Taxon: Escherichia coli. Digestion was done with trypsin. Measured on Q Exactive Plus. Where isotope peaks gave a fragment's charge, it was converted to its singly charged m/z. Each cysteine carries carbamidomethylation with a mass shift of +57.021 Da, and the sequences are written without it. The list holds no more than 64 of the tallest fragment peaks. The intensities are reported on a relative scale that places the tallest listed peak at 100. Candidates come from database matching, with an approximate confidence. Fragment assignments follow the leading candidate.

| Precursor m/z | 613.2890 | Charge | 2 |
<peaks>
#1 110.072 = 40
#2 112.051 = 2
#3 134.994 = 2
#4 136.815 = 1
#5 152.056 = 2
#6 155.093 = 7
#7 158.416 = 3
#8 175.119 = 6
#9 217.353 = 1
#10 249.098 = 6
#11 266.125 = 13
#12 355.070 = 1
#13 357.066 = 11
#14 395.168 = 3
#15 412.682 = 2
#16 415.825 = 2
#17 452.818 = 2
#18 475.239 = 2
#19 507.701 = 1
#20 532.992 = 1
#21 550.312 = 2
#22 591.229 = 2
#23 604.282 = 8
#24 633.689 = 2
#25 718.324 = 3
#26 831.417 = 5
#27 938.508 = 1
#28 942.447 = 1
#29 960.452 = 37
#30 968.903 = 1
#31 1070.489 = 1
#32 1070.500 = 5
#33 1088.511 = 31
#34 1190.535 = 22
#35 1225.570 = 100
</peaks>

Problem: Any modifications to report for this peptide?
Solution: No reportable modification.

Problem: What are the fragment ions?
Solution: immonium H at 110.072, y1 at 175.119, b2-17 at 249.098, b2 at 266.125, b3 at 395.168, y3 at 475.239, y4 at 604.282, y5 at 718.324, y6 at 831.417, y7-18 at 942.447, y7 at 960.452, y8-18 at 1070.500, y8 at 1088.511, p at 1225.570

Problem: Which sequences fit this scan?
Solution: HQEINEWNR - 0.99

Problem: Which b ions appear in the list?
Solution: b2 and b3.

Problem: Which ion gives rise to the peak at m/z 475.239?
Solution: The identity of the m/z 475.239 peak is y3: the last 3 residues (WNR), charge 1+.

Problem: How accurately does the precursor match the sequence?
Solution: Expected m/z 613.2891; deviation -0.1 ppm.

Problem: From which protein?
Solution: Mechanosensing system component YbdG (ybdG, P0AAT4), residues 299 to 307.